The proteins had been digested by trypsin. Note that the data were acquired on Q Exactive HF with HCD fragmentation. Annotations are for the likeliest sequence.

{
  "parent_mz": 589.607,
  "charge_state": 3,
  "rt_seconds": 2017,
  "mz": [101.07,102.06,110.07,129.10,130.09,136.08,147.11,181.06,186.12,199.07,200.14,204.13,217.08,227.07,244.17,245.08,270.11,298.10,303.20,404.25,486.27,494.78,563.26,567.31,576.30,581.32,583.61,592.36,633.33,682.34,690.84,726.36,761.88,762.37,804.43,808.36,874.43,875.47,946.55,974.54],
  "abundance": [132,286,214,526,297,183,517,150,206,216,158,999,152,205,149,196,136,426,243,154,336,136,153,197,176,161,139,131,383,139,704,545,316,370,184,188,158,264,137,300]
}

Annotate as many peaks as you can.
m/z 147.11: y1
m/z 204.13: y2
m/z 303.20: y3
m/z 404.25: y4
m/z 567.31: y5
m/z 494.78: y9++
m/z 576.30: y10++
m/z 633.33: y11++
m/z 690.84: y12++
m/z 726.36: y13++
m/z 761.88: y14++
m/z 245.08: b2
m/z 129.10: y1-H2O
m/z 130.09: y1-NH3
m/z 186.12: y2-H2O
m/z 227.07: b2-H2O
m/z 298.10: b3-H2O
m/z 102.06: a1
m/z 217.08: a2
m/z 583.61: p-H2O+++
m/z 110.07: imm H
m/z 136.08: imm Y
m/z 762.37: y14++ isotope

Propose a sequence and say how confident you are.
EDAAN(deam)NYARGHYTVGK (prob. 95%)

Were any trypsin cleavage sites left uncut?
It contains 1, located after R9.

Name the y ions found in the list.
y1, y2, y3, y4, y5, y9, y10, y11, y12, y13 and y14.